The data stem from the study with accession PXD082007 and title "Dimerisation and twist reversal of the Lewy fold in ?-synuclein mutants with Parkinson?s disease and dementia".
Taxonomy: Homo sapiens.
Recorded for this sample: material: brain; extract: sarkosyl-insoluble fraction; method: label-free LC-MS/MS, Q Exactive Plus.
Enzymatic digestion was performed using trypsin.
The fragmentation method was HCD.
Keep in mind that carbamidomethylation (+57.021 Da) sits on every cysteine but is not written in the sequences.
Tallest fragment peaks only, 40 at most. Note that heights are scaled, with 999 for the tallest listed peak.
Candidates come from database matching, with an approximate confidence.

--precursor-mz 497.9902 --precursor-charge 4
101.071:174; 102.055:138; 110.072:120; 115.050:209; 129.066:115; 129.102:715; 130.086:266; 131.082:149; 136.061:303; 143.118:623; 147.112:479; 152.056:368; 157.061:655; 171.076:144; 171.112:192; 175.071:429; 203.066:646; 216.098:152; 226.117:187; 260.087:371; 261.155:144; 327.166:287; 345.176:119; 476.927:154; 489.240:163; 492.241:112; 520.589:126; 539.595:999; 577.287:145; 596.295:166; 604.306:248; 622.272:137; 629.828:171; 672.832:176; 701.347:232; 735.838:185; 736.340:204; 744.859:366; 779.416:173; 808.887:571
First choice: SDGLGASGHSSSTNRNSINK
Reliability: almost certain
Matched intensity: 69% | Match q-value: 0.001 | Organism: Homo sapiens | Residues the ladder does not order: S1-D2, S10-I18
Ion assignments: 101.071 GA-CO internal; 110.072 imm. H; 129.066 GA internal; 129.102 y1-H2O; 130.086 y1-NH3; 131.082 y2++; 143.118 GL-CO internal; 147.112 y1; 171.112 GL internal; 175.071 a2; 203.066 b2; 216.098 TN internal; 260.087 b3; 261.155 y2; 520.589 y15+++; 539.595 y16+++; 577.287 y17+++; 596.295 y18+++; 604.306 y11++; 672.832 y12++; 701.347 y13++; 736.340 y14-NH3++; 744.859 y14++; 808.887 y16++